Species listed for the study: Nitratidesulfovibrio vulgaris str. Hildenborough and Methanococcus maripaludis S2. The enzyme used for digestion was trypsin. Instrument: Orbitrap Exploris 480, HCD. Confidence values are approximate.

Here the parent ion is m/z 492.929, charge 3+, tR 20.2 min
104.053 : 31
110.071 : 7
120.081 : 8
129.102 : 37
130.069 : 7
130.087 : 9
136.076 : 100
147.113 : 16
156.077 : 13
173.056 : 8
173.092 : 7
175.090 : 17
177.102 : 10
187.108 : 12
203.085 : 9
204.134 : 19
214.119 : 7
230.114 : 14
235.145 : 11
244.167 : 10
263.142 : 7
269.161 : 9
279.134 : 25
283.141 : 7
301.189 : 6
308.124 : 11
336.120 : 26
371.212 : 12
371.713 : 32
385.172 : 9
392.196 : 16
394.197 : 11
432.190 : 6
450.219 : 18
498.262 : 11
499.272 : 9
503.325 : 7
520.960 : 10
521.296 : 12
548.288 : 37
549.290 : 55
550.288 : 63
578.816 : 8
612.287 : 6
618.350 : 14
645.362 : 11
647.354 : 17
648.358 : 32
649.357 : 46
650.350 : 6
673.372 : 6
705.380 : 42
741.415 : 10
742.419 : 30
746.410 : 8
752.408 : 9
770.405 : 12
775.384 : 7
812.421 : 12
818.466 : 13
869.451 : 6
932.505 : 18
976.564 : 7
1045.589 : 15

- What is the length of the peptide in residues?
  The peptide is 13 residues long.

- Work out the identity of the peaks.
  147.113,y(1)
503.325,y(4)
618.350,y(5)
705.380,y(6)
818.466,y(7)
932.505,y(8)
1045.589,y(9)
673.372,y(12)²⁺
203.085,b(2)
432.190,b(4)
129.102,y(1)-H2O
130.087,y(1)-NH3
578.816,y(10)-NH3²⁺
175.090,a(2)
104.053,imm(M)

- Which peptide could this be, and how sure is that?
  #1 MATQINISDDKLK [99%]

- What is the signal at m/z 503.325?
  Peak m/z 503.325 -> y(4): the last 4 residues (DKLK), charge 1+.